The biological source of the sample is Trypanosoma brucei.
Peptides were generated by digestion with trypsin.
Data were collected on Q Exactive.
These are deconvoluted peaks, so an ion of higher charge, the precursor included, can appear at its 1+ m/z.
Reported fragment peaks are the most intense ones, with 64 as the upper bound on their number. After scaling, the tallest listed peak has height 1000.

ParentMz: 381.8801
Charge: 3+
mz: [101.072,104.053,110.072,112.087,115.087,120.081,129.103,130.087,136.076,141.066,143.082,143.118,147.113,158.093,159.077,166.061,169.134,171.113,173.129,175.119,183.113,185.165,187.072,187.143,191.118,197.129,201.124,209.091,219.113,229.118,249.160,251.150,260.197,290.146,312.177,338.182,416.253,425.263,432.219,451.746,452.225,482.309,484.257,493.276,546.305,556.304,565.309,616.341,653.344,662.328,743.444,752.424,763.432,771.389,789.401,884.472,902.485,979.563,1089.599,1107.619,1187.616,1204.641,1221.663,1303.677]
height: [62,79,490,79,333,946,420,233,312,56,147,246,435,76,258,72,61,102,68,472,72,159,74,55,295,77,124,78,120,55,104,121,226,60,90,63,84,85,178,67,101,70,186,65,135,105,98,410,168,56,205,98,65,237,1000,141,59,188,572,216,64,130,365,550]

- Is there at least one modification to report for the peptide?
  The answer is no.

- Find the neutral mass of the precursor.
  Neutral mass = 3 × (m/z − 1.00728) = 1142.618 Da.

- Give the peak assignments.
  110.072 imm. H
112.087 imm. R-NH3
115.087 a2
136.076 imm. Y
143.082 b2
158.093 y1-NH3
175.119 y1
338.182 y2
451.746 y7²⁺
452.225 y3
565.309 y4
771.389 y6-H2O
789.401 y6
884.472 y7-H2O
902.485 y7

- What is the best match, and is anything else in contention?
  {"AAVIHSINYR": "99%"}

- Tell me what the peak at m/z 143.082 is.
  m/z 143.082 is due to b2, that is, the first 2 residues (AA), charge 1+.

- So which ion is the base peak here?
  The peak at m/z 789.401 is assigned to y6, which represents the last 6 residues (HSINYR), charge 1+.

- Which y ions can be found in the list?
  y1, y2, y3, y4, y6 and y7.